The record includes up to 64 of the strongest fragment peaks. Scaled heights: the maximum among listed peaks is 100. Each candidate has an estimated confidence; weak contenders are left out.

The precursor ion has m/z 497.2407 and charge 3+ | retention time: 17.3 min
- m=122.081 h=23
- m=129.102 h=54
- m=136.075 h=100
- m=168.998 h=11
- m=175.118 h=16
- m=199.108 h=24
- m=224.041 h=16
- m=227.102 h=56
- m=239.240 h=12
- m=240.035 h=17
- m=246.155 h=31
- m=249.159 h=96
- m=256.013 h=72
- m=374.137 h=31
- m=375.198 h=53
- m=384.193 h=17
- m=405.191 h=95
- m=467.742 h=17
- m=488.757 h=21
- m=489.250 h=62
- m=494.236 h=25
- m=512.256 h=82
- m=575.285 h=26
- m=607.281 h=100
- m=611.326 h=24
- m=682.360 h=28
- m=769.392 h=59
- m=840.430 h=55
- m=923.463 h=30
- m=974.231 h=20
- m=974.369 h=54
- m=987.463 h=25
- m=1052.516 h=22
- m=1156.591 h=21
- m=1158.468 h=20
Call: IYPEM(+15.99)ASAVHEAR (0.99)
Elemental formula: C64H100N18O21S
Calculated monoisotopic mass: 1488.7031 Da
Intensity explained: 68%
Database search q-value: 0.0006
From protein: Intraflagellar transport protein 122 (SS50377_16101, V6LHS2)
Protein positions: 1077-1089
Taxon: Spironucleus salmonicida
Observed mass: 1488.700 Da
Interpreted peaks:
- m=122.081 h=23 ?
- m=129.102 h=54 ?
- m=136.075 h=100 imm Y
- m=168.998 h=11 ?
- m=175.118 h=16 y1
- m=199.108 h=24 int. PE-CO
- m=224.041 h=16 ?
- m=227.102 h=56 int. PE
- m=239.240 h=12 ?
- m=240.035 h=17 ?
- m=246.155 h=31 y2
- m=249.159 h=96 a2
- m=256.013 h=72 ?
- m=374.137 h=31 int. PEM(+15.99)
- m=375.198 h=53 y3
- m=384.193 h=17 ?
- m=405.191 h=95 y11+++
- m=467.742 h=17 ?
- m=488.757 h=21 ?
- m=489.250 h=62 ?
- m=494.236 h=25 y9++
- m=512.256 h=82 y4
- m=575.285 h=26 y11-CH4SO++
- m=607.281 h=100 y11++
- m=611.326 h=24 y5
- m=682.360 h=28 y6
- m=769.392 h=59 y7
- m=840.430 h=55 y8
- m=923.463 h=30 y9-CH4SO
- m=974.231 h=20 ?
- m=974.369 h=54 ?
- m=987.463 h=25 y9
- m=1052.516 h=22 ?
- m=1156.591 h=21 ?
- m=1158.468 h=20 ?

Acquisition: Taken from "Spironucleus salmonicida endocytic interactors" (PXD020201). The sample is from Spironucleus salmonicida. Sample conditions: extract: native anti-HA co-immunoprecipitation eluate. Digest: trypsin. Instrument | Orbitrap Fusion Lumos.